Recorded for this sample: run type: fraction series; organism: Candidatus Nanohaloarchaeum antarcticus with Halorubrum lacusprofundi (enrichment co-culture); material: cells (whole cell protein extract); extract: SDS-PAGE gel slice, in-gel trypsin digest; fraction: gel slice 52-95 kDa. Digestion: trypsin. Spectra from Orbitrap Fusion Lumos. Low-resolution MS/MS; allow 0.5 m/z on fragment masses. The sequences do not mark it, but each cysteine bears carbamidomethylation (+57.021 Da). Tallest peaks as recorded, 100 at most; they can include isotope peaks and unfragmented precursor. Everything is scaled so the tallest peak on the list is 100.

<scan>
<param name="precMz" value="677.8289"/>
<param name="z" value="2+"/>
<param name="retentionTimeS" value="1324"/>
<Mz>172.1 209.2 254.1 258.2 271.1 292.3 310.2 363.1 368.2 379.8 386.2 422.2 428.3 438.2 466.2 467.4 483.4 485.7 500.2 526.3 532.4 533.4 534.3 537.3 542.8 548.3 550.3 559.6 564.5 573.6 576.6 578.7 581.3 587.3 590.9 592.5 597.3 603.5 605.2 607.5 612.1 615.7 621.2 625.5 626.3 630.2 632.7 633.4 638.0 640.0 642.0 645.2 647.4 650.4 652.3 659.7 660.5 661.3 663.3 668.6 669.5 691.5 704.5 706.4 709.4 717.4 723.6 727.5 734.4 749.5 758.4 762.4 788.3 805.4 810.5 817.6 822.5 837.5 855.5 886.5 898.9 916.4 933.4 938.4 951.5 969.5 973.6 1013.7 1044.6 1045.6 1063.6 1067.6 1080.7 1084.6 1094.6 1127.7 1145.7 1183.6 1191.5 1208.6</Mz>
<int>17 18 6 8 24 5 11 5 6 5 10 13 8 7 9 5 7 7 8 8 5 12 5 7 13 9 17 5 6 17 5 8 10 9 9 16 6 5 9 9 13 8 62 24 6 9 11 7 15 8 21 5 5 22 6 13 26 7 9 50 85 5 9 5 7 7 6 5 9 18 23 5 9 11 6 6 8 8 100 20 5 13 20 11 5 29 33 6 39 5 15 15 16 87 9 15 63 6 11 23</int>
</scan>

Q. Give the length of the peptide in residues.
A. Its length is 12 residues.

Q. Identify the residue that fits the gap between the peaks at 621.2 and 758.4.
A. Subtraction gives 137.2, which matches the residue mass of histidine (H) (137.1).

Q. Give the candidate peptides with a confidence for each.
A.
- NGVDNPHAQFQK	0.99

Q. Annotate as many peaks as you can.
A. 172.1 is b2, 254.1 is b3-NH3, 258.2 is y2-NH3, 271.1 is b3, 368.2 is b4-H2O, 379.8 is y6²⁺, 386.2 is b4, 422.2 is y3, 428.3 is y7²⁺, 500.2 is b5, 542.8 is y9²⁺, 550.3 is y4, 592.5 is y10²⁺, 597.3 is b6, 621.2 is y5, 668.6 is parent-H2O²⁺, 706.4 is a7, 717.4 is b7-NH3, 734.4 is b7, 758.4 is y6, 788.3 is b8-NH3, 805.4 is b8, 855.5 is y7, 916.4 is b9-NH3, 933.4 is b9, 951.5 is y8-H2O, 969.5 is y8, 1063.6 is b10-NH3, 1067.6 is y9-NH3, 1084.6 is y9, 1183.6 is y10, 1191.5 is b11-NH3, 1208.6 is b11

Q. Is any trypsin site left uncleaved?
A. Zero.

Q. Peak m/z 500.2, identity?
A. At m/z 500.2: b5, corresponding to the first 5 residues (NGVDN), charge 1+.

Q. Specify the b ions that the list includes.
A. b2, b3, b4, b5, b6, b7, b8, b9 and b11.